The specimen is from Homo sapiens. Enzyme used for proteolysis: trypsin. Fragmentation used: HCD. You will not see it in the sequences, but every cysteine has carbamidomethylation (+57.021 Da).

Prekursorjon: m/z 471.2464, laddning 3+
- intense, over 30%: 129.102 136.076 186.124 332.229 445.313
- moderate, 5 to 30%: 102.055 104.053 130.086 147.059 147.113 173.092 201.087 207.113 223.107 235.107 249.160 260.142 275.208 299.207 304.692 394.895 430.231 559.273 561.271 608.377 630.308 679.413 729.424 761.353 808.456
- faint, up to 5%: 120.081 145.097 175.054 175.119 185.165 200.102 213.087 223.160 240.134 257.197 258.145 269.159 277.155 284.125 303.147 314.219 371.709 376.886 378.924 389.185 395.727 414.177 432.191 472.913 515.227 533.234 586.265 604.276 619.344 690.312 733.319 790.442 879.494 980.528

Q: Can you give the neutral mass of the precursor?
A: Using (m/z − 1.00728) × 3, the mass is 1410.717 Da.

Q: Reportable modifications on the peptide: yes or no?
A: Yes, it is modified: carbamylation on the N-terminus.

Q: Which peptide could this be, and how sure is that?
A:
1. (carb)-MKETAEAYLGKK - 99%

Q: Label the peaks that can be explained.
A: 129.102 is y1-H2O, 136.076 is immonium Y, 445.313 is y4, 332.229 is y3, 186.124 is GK internal, 102.055 is immonium E, 608.377 is y5, 679.413 is y6, 147.113 is y1, 104.053 is immonium M, 130.086 is y1-NH3, 207.113 is AY-CO internal, 249.160 is YL-CO internal, 275.208 is y2, 147.059 is a1, 808.456 is y7, 201.087 is AE internal, 235.107 is AY internal, 299.207 is LGK internal, 173.092 is TA internal, 304.692 is y5²⁺, 430.231 is KETA internal, 303.147 is b2, 175.054 is b1, 414.177 is b3-H2O, 604.276 is b5, 240.134 is KE-H2O internal, 619.344 is y11²⁺, 223.160 is y4²⁺, 258.145 is KE internal, 533.234 is b4, 515.227 is b4-H2O, 277.155 is YL internal, 586.265 is b5-H2O, 432.191 is b3, 790.442 is y7-H2O, 733.319 is b6, 145.097 is TA-CO internal, 257.197 is y2-H2O, 879.494 is y8, 395.727 is y7-H2O²⁺, 314.219 is y3-H2O